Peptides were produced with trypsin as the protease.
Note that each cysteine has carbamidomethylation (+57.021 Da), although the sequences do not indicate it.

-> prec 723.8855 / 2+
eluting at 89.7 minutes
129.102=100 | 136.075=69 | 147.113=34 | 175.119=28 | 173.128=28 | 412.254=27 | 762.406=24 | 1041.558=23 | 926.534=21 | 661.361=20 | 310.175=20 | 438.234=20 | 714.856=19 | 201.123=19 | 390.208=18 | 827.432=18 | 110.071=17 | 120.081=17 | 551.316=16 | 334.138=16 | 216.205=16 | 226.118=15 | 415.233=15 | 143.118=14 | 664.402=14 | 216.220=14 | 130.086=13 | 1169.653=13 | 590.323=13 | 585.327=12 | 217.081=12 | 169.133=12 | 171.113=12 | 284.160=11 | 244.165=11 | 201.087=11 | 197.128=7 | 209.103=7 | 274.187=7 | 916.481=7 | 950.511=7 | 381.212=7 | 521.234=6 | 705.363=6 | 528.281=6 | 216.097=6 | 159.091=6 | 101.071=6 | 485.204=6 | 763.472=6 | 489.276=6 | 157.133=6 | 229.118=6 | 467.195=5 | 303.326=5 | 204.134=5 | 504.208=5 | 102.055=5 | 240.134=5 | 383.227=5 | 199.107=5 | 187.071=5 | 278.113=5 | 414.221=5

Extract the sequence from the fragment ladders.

The precursor ion at m/z 723.8855 carries charge 2+, so its neutral mass is 1445.756 Da.

y series, C-terminal end first, starting from the mass of water plus a proton (19.018):
y1 147.113: +128.095 = K
y2 310.175: +163.062 = Y
y3 381.212: +71.037 = A
y4 438.234: +57.022 = G
y5 551.316: +113.082 = L/I
y6 664.402: +113.086 = L/I
y7 763.472: +99.070 = V
y8 926.534: +163.062 = Y
y9 1041.558: +115.024 = D
y10 1169.653: +128.095 = K
From the last y ion up to MH+: 277.11 = maybe N + Y; order not shown

Series: b; read from: N-terminus; start: a proton (1.007):
b2 278.113: +277.106 = maybe N + Y; order not shown
b4 521.234: +243.121 = maybe D + K, or R + S; order not shown

So far the sequence reads [gap 277.106]KDYVLLGAYK, with masses in place of the unread parts. I and L are not distinguished.

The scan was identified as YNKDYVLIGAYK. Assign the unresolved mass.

277.106 Da is YN, whose residues add up to 277.106.
The whole peptide comes to 1445.755 Da, against 1445.756 measured.

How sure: confident, 99%
Annotation: 129.102 y1-H2O; 130.086 y1-NH3; 136.075 Imm-Y; 147.113 y1; 278.113 b2; 310.175 y2; 381.212 y3; 438.234 y4; 504.208 b4-NH3; 521.234 b4; 551.316 y5; 585.327 y10^2; 664.402 y6; 763.472 y7; 926.534 y8; 1041.558 y9; 1169.653 y10